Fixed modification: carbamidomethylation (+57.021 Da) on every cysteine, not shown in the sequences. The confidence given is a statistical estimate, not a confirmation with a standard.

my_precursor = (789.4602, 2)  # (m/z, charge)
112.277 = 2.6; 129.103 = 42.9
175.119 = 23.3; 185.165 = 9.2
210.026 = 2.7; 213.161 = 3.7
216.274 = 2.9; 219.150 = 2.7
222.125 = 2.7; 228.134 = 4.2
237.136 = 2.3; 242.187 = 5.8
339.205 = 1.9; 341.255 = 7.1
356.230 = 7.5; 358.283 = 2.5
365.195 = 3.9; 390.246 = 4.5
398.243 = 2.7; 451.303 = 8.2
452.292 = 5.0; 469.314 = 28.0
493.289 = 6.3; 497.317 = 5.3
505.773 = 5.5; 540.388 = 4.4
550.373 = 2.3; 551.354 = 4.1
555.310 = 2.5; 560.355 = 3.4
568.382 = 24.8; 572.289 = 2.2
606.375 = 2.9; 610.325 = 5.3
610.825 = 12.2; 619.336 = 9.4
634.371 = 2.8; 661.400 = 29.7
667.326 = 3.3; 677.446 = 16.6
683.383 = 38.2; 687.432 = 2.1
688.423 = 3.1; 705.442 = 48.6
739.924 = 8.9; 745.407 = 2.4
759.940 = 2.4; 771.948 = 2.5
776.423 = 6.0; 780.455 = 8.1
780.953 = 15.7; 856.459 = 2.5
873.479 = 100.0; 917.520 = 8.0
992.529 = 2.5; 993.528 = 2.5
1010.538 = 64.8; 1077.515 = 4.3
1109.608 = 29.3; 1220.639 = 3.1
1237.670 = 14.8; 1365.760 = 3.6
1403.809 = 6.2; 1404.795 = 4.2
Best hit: VLKQVHPDTGISKR - very strong
Modifications: none
Formula: C69H120N22O20
Precursor error: +0.6 ppm
Matched intensity: 86%
Precursor neutral mass: 1576.906 Da
Residues the ladder does not order: G10-I11, S12-K13
Labelled peaks:
175.12 y1
185.17 a2
213.16 b2
228.13 QV internal
237.14 VH internal
242.19 LK internal
341.26 b3
356.23 KQV internal
365.20 QVH internal
390.25 y3
451.30 b4-H2O
452.29 b4-NH3
469.31 b4
493.29 KQVH internal
505.77 y9 2+
540.39 a5
550.37 b5-H2O
551.35 b5-NH3
555.31 y10 2+
560.36 y5
568.38 b5
610.33 y11-H2O 2+
610.83 y11-NH3 2+
619.34 y11 2+
661.40 y6
677.45 a6
683.38 y12 2+
687.43 b6-H2O
705.44 b6
739.92 y13 2+
776.42 y7
780.46 precursor-H2O 2+
780.95 precursor-NH3 2+
856.46 y8-NH3
873.48 y8
917.52 b8
992.53 y9-H2O
993.53 y9-H2O 13C
1010.54 y9
1109.61 y10
1220.64 y11-NH3
1237.67 y11
1365.76 y12
1403.81 b13

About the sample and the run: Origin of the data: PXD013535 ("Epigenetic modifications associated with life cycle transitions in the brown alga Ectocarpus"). This sample is of Ectocarpus siliculosus origin. Sample details: strain: Ec32; material: histones from isolated nuclei; extract: acid-extracted histones, SDS-PAGE gel band, protease digest. Digestion of the proteins employed trypsin. How were the spectra acquired? On Q Exactive HF-X, using HCD.